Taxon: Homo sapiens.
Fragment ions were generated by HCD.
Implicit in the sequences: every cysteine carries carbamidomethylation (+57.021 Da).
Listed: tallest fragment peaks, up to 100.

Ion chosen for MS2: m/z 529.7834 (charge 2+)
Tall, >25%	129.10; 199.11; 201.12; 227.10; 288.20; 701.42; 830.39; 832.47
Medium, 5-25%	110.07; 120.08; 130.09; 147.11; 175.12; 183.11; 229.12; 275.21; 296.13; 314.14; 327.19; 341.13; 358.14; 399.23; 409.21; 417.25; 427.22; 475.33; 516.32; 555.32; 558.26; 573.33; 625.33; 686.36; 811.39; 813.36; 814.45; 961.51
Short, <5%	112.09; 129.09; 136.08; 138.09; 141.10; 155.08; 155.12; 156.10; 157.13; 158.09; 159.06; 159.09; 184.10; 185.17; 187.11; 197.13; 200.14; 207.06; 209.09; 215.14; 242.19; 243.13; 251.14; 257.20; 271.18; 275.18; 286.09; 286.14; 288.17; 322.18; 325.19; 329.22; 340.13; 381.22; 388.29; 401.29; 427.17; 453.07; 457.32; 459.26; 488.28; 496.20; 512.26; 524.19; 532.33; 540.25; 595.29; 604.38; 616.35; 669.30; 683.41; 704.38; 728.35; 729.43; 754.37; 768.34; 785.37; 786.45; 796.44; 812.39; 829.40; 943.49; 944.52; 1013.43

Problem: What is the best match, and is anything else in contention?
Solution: PEMPESLKK (confidence 0.99)

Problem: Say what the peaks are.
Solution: 227.10 b2, 201.12 SL internal, 199.11 a2, 701.42 y6, 832.47 y7, 129.10 y1-H2O, 961.51 y8, 358.14 b3, 314.14 PES internal, 130.09 y1-NH3, 475.33 y4, 147.11 y1, 555.32 PESLK internal, 427.22 PESL internal, 275.21 y2, 183.11 SL-H2O internal, 814.45 y7-H2O, 296.13 PES-H2O internal, 683.41 y6-H2O, 943.49 y8-H2O, 257.20 y2-H2O, 242.19 LK internal, 388.29 y3, 604.38 y5, 329.22 SLK internal, 340.13 b3-H2O, 209.09 b2-H2O, 457.32 y4-H2O